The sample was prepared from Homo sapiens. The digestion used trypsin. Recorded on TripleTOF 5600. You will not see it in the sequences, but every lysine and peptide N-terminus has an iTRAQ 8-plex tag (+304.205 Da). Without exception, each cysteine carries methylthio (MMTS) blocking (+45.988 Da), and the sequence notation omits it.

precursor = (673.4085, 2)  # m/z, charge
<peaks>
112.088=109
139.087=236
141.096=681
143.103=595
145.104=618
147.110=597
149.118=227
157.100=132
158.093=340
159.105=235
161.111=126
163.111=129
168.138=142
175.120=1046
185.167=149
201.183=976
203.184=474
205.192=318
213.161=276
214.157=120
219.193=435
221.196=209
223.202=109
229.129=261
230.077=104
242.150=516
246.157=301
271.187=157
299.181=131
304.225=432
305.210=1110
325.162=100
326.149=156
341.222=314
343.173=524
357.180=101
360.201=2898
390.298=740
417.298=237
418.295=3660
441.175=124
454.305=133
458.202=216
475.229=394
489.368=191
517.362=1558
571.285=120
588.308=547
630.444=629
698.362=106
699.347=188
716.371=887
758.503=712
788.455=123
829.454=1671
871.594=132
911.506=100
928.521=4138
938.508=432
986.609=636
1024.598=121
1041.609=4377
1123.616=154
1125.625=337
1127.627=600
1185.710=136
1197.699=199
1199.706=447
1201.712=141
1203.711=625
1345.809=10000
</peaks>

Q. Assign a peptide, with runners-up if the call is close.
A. IVLQIDNAR
Posterior probability: 99%

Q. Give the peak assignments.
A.
175.120	y1
246.157	y2
360.201	y3
475.229	y4
588.308	y5
716.371	y6
829.454	y7
928.521	y8
418.295	b1
517.362	b2
630.444	b3
758.503	b4
871.594	b5
986.609	b6
158.093	y1-NH3
229.129	y2-NH3
343.173	y3-NH3
458.202	y4-NH3
571.285	y5-NH3
698.362	y6-H2O
699.347	y6-NH3
911.506	y8-NH3
390.298	a1
489.368	a2
1345.809	precursor
213.161	int VL
214.157	int LQ-CO
230.077	int DN
242.150	int LQ
357.180	int QID
454.305	int VLQI
112.088	imm. R-NH3